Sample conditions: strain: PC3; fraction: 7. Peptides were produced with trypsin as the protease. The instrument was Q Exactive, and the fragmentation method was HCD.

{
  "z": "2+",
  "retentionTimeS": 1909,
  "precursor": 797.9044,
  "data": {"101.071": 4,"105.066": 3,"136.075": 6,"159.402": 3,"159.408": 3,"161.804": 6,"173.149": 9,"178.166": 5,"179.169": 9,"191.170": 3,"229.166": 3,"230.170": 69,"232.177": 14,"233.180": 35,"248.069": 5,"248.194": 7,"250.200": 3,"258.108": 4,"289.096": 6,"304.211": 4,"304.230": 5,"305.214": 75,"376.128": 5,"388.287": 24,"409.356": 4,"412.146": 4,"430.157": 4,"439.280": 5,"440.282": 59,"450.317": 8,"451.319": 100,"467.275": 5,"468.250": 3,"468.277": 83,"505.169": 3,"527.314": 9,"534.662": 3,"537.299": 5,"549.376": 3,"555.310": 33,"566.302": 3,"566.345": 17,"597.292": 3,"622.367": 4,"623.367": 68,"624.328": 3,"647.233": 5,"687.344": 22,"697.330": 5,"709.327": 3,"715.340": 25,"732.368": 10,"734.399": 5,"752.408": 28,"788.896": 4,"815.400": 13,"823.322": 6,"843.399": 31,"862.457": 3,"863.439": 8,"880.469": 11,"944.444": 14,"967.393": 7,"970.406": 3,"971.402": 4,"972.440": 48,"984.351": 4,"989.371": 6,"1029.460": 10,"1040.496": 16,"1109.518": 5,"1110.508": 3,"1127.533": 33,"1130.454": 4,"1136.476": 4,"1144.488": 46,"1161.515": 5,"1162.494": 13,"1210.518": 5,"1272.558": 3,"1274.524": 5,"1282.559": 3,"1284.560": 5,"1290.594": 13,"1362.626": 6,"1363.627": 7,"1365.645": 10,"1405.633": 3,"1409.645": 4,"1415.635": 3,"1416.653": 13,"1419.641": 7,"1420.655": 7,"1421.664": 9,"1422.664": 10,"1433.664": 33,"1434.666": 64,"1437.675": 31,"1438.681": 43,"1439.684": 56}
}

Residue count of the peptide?
Residues: 8.

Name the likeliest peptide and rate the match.
[+304.2071]-YSC[+57.0215]QEGDK[+304.2071], 0.99

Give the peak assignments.
451.32 y1 +K[+304.2071], 566.35 y2 +D, 623.37 y3 +G, 752.41 y4 +E, 880.47 y5 +Q, 1040.50 y6 +C[+57.0215], 1127.53 y7 +S, 468.28 b1 +[+304.2071]-Y, 555.31 b2 +S, 715.34 b3 +C[+57.0215], 843.40 b4 +Q, 972.44 b5 +E, 1029.46 b6 +G, 1144.49 b7 +D, 734.40 y4-H2O, 862.46 y5-H2O, 863.44 y5-NH3, 1109.52 y7-H2O, 1110.51 y7-NH3, 537.30 b2-H2O, 697.33 b3-H2O, 440.28 a1, 527.31 a2, 687.34 a3, 815.40 a4, 944.44 a5, 788.90 prec-H2O++, 248.07 internal SC[+57.0215], 258.11 internal QE, 289.10 internal C[+57.0215]Q, 376.13 internal SC[+57.0215]Q, 430.16 internal QEGD, 505.17 internal SC[+57.0215]QE, 101.07 immonium Q, 136.08 immonium Y, 305.21 whole tag

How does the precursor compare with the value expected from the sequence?
Error -0.7 ppm vs. calculated m/z 797.9050.

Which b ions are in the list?
b1, b2, b3, b4, b5, b6 and b7.

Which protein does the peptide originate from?
Protein S100-A2 (S100A2, P29034), residues 20 to 27.

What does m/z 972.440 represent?
m/z 972.440: b5, the first 5 residues (YSCQE), charge 1+.